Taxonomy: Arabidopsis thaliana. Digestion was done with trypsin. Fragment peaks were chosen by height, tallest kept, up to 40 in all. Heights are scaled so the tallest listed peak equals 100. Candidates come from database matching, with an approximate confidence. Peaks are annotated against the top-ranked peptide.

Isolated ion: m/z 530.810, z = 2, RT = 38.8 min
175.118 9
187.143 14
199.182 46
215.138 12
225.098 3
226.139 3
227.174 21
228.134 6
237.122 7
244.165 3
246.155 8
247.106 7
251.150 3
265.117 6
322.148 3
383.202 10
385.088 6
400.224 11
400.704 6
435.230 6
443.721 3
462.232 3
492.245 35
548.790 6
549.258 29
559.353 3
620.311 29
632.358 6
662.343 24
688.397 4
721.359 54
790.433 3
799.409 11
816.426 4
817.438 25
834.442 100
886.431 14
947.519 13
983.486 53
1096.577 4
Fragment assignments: y1 at 175.12; y3 at 400.22; y5 at 620.31; y6 at 721.36; y7 at 834.44; y8 at 947.52; b2 at 227.17; y3-NH3 at 383.20; y7-H2O at 816.43; a2 at 199.18; internal-LT-CO at 187.14; internal-LT at 215.14
Candidates, best first:
  IILTGYPQR (0.99)
Intensity explained: 53%
Bonds covered: 6 of 8
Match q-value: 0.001
Precursor neutral mass: 1059.605 Da
Residues whose order the peaks leave open: G5-Y6, P7-Q8
Likely also present: GGIYTLPSHLSSEAR (3+), giving b3 at 228.13; y2 at 246.16; b5 at 492.25; y5 at 549.26; y6 at 662.34; y8 at 886.43; y9 at 983.49